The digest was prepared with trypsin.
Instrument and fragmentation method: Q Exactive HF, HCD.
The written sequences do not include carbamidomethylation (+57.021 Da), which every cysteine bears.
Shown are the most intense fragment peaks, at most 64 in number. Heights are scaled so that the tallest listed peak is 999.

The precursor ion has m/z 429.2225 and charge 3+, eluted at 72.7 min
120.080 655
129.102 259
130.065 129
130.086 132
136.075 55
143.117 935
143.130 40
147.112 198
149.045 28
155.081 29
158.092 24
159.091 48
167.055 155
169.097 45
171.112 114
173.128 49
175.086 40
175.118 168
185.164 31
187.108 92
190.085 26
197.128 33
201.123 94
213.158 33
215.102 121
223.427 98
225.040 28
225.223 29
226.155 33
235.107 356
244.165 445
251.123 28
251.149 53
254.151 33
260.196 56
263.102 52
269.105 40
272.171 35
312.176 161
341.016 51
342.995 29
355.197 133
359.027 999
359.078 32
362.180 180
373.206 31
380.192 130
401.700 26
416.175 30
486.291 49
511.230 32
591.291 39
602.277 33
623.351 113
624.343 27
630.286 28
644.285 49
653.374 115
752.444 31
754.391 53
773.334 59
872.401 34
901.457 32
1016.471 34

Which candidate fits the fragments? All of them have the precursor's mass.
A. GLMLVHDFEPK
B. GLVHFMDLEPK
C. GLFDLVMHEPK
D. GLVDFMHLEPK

Candidate D, GLVDFMHLEPK.

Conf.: 0.99
Assignments:
120.080 → Imm-F
129.102 → y1-H2O
130.086 → y1-NH3
143.117 → a2
147.112 → y1
171.112 → b2
185.164 → internal LV-CO
187.108 → y3 2+
213.158 → internal LV
215.102 → internal VD
226.155 → y2-H2O
235.107 → internal DF-CO
244.165 → y2
251.149 → internal HL
263.102 → internal DF
269.105 → internal MH
312.176 → y5 2+
355.197 → y3-H2O
362.180 → internal HLE-H2O
373.206 → y3
380.192 → internal HLE
416.175 → internal FMH
486.291 → y4
511.230 → internal MHLE
623.351 → y5
754.391 → y6
901.457 → y7
1016.471 → y8